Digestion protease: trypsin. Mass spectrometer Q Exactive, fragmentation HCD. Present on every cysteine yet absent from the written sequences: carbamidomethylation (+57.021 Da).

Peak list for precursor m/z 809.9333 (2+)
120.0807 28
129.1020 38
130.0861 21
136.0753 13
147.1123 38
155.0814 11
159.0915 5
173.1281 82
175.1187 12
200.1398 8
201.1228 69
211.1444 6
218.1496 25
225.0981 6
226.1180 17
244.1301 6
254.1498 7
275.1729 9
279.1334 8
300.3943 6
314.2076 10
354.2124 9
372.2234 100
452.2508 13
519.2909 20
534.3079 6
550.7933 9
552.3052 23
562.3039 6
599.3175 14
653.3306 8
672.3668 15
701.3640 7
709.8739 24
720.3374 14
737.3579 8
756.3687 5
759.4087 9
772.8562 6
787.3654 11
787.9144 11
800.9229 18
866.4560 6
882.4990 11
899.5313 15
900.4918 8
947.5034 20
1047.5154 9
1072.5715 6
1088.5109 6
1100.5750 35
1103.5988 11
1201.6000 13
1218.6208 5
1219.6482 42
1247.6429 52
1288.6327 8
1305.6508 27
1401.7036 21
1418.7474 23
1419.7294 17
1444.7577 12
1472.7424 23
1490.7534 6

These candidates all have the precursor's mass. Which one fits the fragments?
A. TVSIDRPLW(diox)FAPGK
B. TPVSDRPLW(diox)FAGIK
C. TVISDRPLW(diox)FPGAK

Choose C, TVISDRPLW(diox)FPGAK. Matched fragment ions of the b and y series: 18 for A, 4 for B and 25 for C.

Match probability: 90%
What each peak is:
120.0807  imm F
129.1020  y1-H2O
130.0861  y1-NH3
147.1123  y1
155.0814  int PG
159.0915  imm W
173.1281  a2
200.1398  y2-H2O
201.1228  b2
211.1444  int PL
218.1496  y2
226.1180  int PGA
275.1729  y3
314.2076  b3
354.2124  y4-H2O
372.2234  y4
519.2909  y5
550.7933  b9 2+
552.3052  y9 2+
653.3306  y11 2+
672.3668  b6
701.3640  b12 2+
709.8739  y12 2+
720.3374  y6-NH3
737.3579  y6
759.4087  y13 2+
800.9229  precursor-H2O 2+
882.4990  b8
947.5034  y8
1072.5715  a9
1100.5750  b9
1103.5988  y9
1201.6000  y10-NH3
1218.6208  y10
1219.6482  a10
1247.6429  b10
1288.6327  y11-NH3
1305.6508  y11
1401.7036  b12
1418.7474  y12
1444.7577  a13
1472.7424  b13